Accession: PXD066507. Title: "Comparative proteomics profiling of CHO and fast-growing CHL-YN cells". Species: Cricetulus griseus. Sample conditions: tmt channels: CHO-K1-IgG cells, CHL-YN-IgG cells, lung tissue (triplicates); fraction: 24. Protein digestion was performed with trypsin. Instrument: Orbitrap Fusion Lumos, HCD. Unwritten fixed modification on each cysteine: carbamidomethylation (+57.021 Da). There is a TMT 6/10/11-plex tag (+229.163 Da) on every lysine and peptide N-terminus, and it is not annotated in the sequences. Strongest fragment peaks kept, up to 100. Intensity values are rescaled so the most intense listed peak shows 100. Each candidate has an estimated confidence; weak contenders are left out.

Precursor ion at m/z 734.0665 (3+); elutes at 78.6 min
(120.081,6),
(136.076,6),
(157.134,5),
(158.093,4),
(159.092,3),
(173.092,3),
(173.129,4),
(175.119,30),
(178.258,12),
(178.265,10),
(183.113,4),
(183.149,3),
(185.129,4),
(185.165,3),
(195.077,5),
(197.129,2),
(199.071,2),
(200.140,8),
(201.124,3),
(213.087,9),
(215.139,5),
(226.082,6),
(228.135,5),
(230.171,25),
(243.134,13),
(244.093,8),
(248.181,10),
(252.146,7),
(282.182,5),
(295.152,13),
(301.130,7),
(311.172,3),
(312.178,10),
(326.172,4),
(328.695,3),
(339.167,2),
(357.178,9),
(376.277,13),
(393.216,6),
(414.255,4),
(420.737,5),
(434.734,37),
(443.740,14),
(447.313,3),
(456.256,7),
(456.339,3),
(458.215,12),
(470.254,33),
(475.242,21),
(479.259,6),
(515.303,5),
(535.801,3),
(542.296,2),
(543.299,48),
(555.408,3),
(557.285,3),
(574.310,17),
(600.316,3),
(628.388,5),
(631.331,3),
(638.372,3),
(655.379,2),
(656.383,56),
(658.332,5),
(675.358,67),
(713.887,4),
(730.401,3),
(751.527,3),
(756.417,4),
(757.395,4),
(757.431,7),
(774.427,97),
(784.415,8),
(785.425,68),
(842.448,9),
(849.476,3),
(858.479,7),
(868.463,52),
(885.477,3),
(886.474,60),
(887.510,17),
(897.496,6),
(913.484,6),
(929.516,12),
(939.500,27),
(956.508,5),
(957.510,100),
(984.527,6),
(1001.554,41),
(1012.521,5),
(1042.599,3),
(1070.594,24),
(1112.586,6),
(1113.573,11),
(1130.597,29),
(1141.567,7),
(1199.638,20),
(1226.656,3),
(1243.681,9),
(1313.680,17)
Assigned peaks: y1 175.12, y2 312.18, y3 475.24, y4 574.31, y5 675.36, y6 774.43, y7 887.51, y8 1001.55, y9 1130.60, y10 1243.68, b2 414.26, b3 543.30, b4 656.38, b5 785.43, b6 886.47, b7 957.51, b8 1070.59, b9 1199.64, b10 1313.68, y1-NH3 158.09, y2-NH3 295.15, y3-NH3 458.22, y4-NH3 557.29, y5-NH3 658.33, y6-H2O 756.42, y6-NH3 757.40, y8-NH3 984.53, y9-H2O 1112.59, y9-NH3 1113.57, y10-NH3 1226.66, b4-H2O 638.37, b6-H2O 868.46, b7-H2O 939.50, a3 515.30, a4 628.39, a5 757.43, a6 858.48, a7 929.52, a8 1042.60, int(AL-CO) 157.13, int(TA) 173.09, int(VT-CO) 173.13, int(VT-H2O) 183.11, int(AL) 185.13, int(NI-CO) 200.14, int(VT) 201.12, int(EL-CO) 215.14, int(EN-H2O) 226.08, int(NI) 228.14, int(EL) 243.13, int(EN) 244.09, int(YH) 301.13, int(LEN-H2O) 339.17, int(LEN) 357.18, Imm-Y 136.08, intact tag 230.17
Proposed peptide: PSELETALENIVTVYHR
Posterior probability: 99%
Modified residues: only the fixed ones | Chemical formula: C95[13C]4H159N24[15N]O31 | Error: +1.7 ppm | Share of listed intensity explained: 78% | Bonds covered: 15 of 16 | Source protein: Protein S100 (S100a8, A0A061IM07) | Position in protein: 2-18 | Protein's organism: Cricetulus griseus | Residues the ladder does not order: P1-S2